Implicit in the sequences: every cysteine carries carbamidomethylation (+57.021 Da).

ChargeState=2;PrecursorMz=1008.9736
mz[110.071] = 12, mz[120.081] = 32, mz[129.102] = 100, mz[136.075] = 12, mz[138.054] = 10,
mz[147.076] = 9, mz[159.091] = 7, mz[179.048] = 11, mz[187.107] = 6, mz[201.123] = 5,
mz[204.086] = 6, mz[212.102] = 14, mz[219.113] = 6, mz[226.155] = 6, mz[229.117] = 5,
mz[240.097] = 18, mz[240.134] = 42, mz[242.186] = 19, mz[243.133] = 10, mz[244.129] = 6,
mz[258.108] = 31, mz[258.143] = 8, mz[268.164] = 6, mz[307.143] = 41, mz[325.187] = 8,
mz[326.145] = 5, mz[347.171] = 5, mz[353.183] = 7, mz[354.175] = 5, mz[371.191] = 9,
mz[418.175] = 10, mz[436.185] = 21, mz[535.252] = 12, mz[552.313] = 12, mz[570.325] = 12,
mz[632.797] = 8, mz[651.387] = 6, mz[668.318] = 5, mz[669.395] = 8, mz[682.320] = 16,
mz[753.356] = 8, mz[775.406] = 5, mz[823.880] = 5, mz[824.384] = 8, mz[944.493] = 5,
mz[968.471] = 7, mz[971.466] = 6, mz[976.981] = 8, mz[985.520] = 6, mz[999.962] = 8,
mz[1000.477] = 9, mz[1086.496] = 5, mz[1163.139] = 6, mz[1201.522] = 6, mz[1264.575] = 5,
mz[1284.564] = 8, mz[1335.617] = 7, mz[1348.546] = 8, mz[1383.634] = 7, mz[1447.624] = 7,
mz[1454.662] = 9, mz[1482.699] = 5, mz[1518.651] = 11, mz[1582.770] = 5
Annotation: 179.048: y1+ +C; 307.143: y2+ +K; 436.185: y3+ +E; 535.252: y4+ +V; 682.320: y5+ +F; 753.356: y6+ +A; 824.384: y7+ +A; 971.466: y8+ +F; 1086.496: y9+ +D; 1201.522: y10+ +D; 1348.546: y11+ +M(+15.99); 1447.624: y12+ +V; 1518.651: y13+ +A; 823.880: y14++ +K; 258.108: b2+ +EQ; 371.191: b3+ +L; 570.325: b5+ +KA; 669.395: b6+ +V; 1264.575: b11+; 632.797: b11++; 1335.617: b12+ +A; 668.318: b12++; 1482.699: b13+ +F; 418.175: y3-H2O+; 1454.662: y13-CH4SO+; 240.097: b2-H2O+; 353.183: b3-H2O+; 552.313: b5-H2O+; 651.387: b6-H2O+; 999.962: parent-H2O++; 201.123: int VE-CO; 219.113: int FA; 229.117: int VE; 240.134: int EK-H2O; 242.186: int LK; 258.143: int EK; 120.081: Imm-F
Sequence: EQLKAVM(+15.99)DDFAAFVEKC 99%
PTMs: oxidation on M7; Backbone bonds with an ion: 15 of 16; Protein: Albumin (ALB, P02768); Neutral mass: 2015.933 Da

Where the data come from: The sample comes from Homo sapiens. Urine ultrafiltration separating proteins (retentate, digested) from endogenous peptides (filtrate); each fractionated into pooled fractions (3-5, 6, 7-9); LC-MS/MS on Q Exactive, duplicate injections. Conditions of this sample: material: urine; clinical group: healthy; extract: protein fraction (ultrafiltration retentate, digested); fraction: fraction 6; method: LC-MS/MS, Q Exactive. Fragmentation: HCD.